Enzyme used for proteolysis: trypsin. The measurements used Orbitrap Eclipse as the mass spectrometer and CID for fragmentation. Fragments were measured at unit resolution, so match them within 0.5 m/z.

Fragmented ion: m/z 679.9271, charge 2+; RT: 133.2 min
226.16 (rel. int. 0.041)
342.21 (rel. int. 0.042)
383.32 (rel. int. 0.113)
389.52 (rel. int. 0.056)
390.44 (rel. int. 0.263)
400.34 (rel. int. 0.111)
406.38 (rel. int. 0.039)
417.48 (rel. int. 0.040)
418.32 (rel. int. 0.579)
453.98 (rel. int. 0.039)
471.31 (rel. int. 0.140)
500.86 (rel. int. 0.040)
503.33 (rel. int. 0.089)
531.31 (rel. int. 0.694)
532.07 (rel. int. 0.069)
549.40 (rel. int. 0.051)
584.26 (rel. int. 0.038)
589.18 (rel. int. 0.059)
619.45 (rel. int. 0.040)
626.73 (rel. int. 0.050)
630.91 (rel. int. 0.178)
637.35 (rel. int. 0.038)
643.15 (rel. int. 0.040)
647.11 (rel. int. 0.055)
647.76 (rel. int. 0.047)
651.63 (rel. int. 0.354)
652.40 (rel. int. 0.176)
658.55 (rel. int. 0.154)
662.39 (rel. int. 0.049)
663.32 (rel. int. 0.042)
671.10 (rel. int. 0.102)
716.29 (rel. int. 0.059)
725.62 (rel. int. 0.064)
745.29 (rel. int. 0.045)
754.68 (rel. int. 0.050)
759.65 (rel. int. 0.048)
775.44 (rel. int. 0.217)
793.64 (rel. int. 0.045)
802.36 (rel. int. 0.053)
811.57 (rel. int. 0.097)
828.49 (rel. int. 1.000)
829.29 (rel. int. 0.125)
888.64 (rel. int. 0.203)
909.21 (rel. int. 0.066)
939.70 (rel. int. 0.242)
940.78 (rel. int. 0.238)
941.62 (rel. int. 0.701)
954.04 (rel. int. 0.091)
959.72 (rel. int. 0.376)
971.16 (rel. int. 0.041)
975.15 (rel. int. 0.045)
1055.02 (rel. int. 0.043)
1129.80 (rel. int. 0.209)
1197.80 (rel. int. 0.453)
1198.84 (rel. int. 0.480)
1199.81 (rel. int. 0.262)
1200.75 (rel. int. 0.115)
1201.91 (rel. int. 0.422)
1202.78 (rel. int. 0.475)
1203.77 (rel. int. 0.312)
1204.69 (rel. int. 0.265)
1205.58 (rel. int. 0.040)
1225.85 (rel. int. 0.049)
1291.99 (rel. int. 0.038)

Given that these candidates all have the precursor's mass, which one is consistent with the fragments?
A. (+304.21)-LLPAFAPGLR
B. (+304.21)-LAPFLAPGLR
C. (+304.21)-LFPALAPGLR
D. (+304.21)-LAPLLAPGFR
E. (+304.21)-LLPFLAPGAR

E
Count the b and y ions that match: 5 for A, 4 for B, 5 for C, 3 for D and 10 for E.

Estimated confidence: 0.98
Peaks accounted for:
- 828.49: y8
- 941.62: y9
- 531.31: b2
- 418.32: b1
- 959.72: b6
- 390.44: a1
- 775.44: b4
- 888.64: b5
- 471.31: y5
- 383.32: y4-NH3
- 400.34: y4
- 671.10: precursor-H2O^2
- 811.57: y8-NH3
- 503.33: a2
- 584.26: y6